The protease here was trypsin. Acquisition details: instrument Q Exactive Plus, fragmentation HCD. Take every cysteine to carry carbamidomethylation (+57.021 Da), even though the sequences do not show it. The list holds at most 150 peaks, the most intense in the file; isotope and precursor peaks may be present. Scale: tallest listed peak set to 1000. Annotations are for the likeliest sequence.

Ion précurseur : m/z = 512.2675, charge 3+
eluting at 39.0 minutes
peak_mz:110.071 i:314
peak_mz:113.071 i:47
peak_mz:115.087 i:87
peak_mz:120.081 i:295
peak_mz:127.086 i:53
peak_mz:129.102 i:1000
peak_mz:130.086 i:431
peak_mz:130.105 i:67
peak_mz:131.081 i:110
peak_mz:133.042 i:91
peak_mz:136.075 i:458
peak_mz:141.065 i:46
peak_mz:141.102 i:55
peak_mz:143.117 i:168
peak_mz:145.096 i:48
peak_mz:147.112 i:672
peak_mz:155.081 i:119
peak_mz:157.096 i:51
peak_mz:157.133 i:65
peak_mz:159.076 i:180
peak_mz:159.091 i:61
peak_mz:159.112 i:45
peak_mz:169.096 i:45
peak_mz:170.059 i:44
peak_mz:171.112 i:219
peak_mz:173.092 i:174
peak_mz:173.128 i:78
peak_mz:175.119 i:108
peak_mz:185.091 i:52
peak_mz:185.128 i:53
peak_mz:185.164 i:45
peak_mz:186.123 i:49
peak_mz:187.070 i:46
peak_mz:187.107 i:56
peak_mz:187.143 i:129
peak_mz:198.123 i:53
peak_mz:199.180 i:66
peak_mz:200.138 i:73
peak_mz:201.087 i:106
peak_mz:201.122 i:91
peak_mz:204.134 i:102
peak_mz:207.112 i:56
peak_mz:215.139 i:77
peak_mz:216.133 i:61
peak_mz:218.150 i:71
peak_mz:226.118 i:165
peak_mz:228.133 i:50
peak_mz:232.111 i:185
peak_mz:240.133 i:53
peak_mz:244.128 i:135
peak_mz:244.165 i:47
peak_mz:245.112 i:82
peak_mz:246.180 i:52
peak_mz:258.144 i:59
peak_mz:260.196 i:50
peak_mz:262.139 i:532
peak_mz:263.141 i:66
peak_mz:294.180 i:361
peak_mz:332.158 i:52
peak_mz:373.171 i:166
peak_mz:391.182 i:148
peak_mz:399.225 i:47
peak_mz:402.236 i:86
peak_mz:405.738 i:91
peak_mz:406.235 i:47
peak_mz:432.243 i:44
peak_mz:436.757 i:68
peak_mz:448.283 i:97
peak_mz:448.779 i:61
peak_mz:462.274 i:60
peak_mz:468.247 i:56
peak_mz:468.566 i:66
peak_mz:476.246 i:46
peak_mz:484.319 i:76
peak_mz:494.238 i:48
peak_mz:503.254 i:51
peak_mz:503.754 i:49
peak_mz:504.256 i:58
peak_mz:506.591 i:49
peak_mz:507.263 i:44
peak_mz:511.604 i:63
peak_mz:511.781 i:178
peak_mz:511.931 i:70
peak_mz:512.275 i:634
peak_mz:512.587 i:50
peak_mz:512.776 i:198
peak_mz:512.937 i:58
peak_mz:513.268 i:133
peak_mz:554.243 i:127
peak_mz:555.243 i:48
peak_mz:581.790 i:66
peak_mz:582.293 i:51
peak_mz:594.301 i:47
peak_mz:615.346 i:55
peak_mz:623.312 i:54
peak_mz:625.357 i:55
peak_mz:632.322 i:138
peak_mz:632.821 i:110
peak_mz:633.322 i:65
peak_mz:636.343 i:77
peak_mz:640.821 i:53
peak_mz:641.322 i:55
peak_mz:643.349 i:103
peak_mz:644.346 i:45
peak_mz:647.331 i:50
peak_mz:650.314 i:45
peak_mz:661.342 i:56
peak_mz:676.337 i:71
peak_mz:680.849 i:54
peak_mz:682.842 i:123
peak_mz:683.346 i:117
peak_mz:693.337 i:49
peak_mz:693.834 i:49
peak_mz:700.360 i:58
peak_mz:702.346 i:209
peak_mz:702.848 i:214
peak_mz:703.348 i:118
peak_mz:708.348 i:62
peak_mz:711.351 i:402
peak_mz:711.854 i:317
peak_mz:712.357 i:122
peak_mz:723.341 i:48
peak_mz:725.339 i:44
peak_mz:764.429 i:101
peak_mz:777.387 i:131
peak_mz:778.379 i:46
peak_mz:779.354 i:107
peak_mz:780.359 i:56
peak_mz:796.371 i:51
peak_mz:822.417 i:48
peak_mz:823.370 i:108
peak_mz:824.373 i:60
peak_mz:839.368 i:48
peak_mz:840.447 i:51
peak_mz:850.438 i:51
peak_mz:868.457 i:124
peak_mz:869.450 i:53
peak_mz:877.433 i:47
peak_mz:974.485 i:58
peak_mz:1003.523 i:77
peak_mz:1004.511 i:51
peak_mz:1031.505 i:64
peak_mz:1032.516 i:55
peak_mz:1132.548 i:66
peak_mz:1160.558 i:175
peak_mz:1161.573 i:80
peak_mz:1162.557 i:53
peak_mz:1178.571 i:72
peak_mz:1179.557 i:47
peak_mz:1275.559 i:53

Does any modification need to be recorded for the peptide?
No, there is none to report.

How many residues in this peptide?
15 residues in total.

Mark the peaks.
y(1) +K at 147.112, y(2) +D at 262.139, y(3) +E at 391.182, y(4) +Y at 554.243, y(7) +GPA at 779.354, y(11)^2 at 581.790, y(12)^2 +T at 632.322, y(13)^2 +T at 682.842, y(14)^2 +G at 711.351, b(2) +IG at 171.112, b(7) at 643.349, y(1)-H2O at 129.102, y(1)-NH3 at 130.086, y(2)-H2O at 244.128, y(2)-NH3 at 245.112, y(3)-H2O at 373.171, y(12)-H2O^2 at 623.312, y(14)-H2O^2 at 702.346, a(2) at 143.117, a(3) at 244.165, prec-NH3^3 at 506.591, int. GPA at 226.118, int. GIG at 228.133, int. PAY at 332.158, imm(Y) at 136.075, y(1)-H2O isotope at 130.105, y(2) isotope at 263.141, y(4) isotope at 555.243, y(11)^2 isotope at 582.293, y(12)^2 isotope at 632.821, y(12)^2 2nd isotope at 633.322, b(7) isotope at 644.346, y(13)^2 isotope at 683.346, y(14)-H2O^2 isotope at 702.848, y(14)-H2O^2 2nd isotope at 703.348, y(14)^2 isotope at 711.854, y(14)^2 2nd isotope at 712.357, y(7) isotope at 780.359

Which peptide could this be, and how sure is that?
* IGTTGRGIGPAYEDK [confident]